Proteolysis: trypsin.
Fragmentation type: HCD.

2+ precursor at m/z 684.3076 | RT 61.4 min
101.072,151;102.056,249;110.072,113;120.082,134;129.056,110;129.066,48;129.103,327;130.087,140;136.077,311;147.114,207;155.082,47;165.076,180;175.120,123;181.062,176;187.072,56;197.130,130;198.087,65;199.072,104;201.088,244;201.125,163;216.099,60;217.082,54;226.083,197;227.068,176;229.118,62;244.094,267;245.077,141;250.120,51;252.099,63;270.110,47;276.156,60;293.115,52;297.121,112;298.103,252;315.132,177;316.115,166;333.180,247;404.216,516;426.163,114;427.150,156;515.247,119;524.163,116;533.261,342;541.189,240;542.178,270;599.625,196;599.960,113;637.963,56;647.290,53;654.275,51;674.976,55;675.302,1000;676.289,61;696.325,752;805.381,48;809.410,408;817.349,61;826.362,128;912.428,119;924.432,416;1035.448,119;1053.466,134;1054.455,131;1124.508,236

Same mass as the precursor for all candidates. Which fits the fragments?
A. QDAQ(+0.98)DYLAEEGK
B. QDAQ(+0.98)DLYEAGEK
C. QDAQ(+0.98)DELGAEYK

Option B: QDAQ(+0.98)DLYEAGEK.

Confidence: 99%
Peak assignments: a1 101.072; imm E 102.056; int(AG) 129.066; y1-H2O 129.103; y1-NH3 130.087; imm Y 136.077; y1 147.114; int(DA) 187.072; int(AQ(+0.98)) 201.088; int(DL-CO) 201.125; a2 216.099; int(Q(+0.98)D-CO) 217.082; b2-H2O 226.083; b2-NH3 227.068; int(DL) 229.118; b2 244.094; int(Q(+0.98)D) 245.077; y2 276.156; int(YE) 293.115; b3-H2O 297.121; b3-NH3 298.103; b3 315.132; int(DAQ(+0.98)) 316.115; y3 333.180; y4 404.216; b4-H2O 426.163; b4-NH3 427.150; y5-H2O 515.247; y5 533.261; b5-H2O 541.189; b5-NH3 542.178; b6-H2O 654.275; p-H2O++ 675.302; y6 696.325; y7 809.410; b7-H2O 817.349; y8 924.432; b9 1035.448; y9 1053.466; y10 1124.508